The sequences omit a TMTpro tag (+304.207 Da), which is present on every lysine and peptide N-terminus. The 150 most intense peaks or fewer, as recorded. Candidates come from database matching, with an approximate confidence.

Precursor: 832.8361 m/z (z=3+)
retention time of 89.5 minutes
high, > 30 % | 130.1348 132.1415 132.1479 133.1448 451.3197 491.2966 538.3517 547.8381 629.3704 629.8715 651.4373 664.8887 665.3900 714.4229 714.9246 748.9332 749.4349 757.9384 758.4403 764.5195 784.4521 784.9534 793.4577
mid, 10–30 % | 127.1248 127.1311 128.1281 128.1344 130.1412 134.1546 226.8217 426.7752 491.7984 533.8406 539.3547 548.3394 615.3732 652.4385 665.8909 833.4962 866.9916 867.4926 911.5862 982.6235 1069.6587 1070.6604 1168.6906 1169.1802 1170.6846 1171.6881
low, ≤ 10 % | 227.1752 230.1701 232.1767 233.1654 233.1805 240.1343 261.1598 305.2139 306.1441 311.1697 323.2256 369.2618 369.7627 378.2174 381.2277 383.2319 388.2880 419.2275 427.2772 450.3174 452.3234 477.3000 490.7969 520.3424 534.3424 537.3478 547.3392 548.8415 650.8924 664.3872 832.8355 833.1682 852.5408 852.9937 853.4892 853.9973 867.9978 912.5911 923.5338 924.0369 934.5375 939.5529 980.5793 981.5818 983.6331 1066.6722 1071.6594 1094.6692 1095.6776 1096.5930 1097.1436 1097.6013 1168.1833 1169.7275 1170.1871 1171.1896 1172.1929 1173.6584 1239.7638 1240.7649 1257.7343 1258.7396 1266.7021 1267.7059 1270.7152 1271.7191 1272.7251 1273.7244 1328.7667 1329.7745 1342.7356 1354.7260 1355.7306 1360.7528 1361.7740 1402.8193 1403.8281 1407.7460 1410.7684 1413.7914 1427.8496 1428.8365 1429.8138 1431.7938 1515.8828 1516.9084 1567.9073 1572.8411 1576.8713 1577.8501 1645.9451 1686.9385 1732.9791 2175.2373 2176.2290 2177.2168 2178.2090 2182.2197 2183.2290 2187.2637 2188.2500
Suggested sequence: KDEIYAVSAFILSK (99%)
Modified residues: only the fixed ones | Molecular formula: C98[13C]21H193N19[15N]6O31 | Precursor mass error: +1.8 ppm | Matched intensity: 84% | Taxon: Bdellovibrio bacteriovorus | Observed mass: 2495.486 Da
Peak annotations:
- 451.3197: y1
- 538.3517: y2
- 651.4373: y3
- 764.5195: y4
- 911.5862: y5
- 982.6235: y6
- 1069.6587: y7
- 1239.7638: y9
- 1402.8193: y10
- 369.2618: b1^2
- 852.5408: b2
- 426.7752: b2^2
- 981.5818: b3
- 491.2966: b3^2
- 1094.6692: b4
- 547.8381: b4^2
- 1257.7343: b5
- 629.3704: b5^2
- 1328.7667: b6
- 664.8887: b6^2
- 1427.8496: b7
- 714.4229: b7^2
- 757.9384: b8^2
- 793.4577: b9^2
- 1732.9791: b10
- 866.9916: b10^2
- 923.5338: b11^2
- 520.3424: y2-H2O
- 748.9332: b8-H2O^2
- 1567.9073: b9-H2O
- 784.4521: b9-H2O^2
- 1066.6722: a4
- 832.8355: precursor^3
- 227.1752: int(IL)
- 233.1654: int(FI-CO)
- 261.1598: int(FI)
- 306.1441: int(SAF)
- 419.2275: int(SAFI)
- 305.2139: intact tag
- 127.1248: reporter
- 127.1311: reporter
- 128.1281: reporter
- 128.1344: reporter
- 130.1348: reporter
- 130.1412: reporter
- 132.1415: reporter
- 132.1479: reporter
- 133.1448: reporter
- 134.1546: reporter
- 369.7627: b1^2 isotope
- 427.2772: b2^2 isotope
- 452.3234: y1 isotope
- 491.7984: b3^2 isotope
- 539.3547: y2 isotope
- 548.3394: b4^2 isotope
- 548.8415: b4^2 2nd isotope
- 629.8715: b5^2 isotope
- 652.4385: y3 isotope
- 665.3900: b6^2 isotope
- 665.8909: b6^2 2nd isotope
- 714.9246: b7^2 isotope
- 749.4349: b8-H2O^2 isotope
- 758.4403: b8^2 isotope
- 784.9534: b9-H2O^2 isotope
- 867.4926: b10^2 isotope
- 867.9978: b10^2 2nd isotope
- 912.5911: y5 isotope
- 924.0369: b11^2 isotope
- 983.6331: y6 isotope
- 1070.6604: y7 isotope
- 1071.6594: y7 2nd isotope
- 1095.6776: b4 isotope
- 1240.7649: y9 isotope
- 1258.7396: b5 isotope
- 1329.7745: b6 isotope
- 1403.8281: y10 isotope

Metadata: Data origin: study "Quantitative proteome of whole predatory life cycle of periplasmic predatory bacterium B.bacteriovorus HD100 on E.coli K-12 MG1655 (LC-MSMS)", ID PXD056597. Organism(s): Bdellovibrio bacteriovorus HD100. Sample conditions: strain: HD100 and K-12 MG1655; material: cell pellet; genotype: wild type; medium: Ca/HEPES buffer. Digestion of the proteins employed trypsin. Data acquired on Orbitrap Fusion Lumos.